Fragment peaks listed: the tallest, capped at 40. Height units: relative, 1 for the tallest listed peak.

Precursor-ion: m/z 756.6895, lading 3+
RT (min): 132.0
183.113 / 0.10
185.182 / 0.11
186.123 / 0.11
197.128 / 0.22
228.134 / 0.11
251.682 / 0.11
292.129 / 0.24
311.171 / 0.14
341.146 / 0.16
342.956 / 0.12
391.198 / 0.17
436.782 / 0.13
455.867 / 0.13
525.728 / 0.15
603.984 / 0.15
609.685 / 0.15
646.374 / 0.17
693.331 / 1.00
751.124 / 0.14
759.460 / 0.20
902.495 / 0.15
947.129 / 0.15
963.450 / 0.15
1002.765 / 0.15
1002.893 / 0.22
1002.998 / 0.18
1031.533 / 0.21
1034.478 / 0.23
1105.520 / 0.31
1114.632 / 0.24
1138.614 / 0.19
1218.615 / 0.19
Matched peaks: 963.450: y9; 1034.478: y10; 1105.520: y11; 1218.615: y12; 525.728: b9++
Proposed sequence: M(+15.99)M(+15.99)GFPIGHFIAASNANDSVTR - 60% / anything else - 40%
Precursor neutral mass: 2267.047 Da

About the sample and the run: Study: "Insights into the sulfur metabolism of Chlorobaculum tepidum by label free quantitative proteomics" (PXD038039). Organism of origin: Chlorobaculum tepidum TLS. Recorded for this sample: material: whole cell lysate; time: 40 hours post incubation. The proteins underwent trypsin digestion. Fragmentation by HCD.